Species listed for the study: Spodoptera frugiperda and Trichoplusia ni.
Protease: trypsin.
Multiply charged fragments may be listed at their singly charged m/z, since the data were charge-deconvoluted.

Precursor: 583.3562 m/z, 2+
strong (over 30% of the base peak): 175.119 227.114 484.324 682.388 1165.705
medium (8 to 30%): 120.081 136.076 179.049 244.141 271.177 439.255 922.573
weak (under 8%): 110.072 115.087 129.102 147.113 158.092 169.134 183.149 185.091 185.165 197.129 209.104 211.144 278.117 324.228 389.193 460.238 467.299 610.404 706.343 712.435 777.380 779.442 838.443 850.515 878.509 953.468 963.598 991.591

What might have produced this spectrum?
SRPLLDPVLR, firm, 99%

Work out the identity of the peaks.
158.092: y1-NH3, 169.134: int(PV-CO), 175.119: y1, 183.149: int(PL-CO), 197.129: int(PV), 211.144: int(PL), 227.114: b2-NH3, 244.141: b2, 271.177: y2-NH3, 324.228: int(PLL), 439.255: int(PLLD), 467.299: y4-NH3, 484.324: y4, 682.388: b6, 712.435: y6, 779.442: b7, 850.515: a8, 878.509: b8, 922.573: y8, 963.598: a9, 991.591: b9, 1165.705: parent

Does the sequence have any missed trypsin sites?
No site was missed.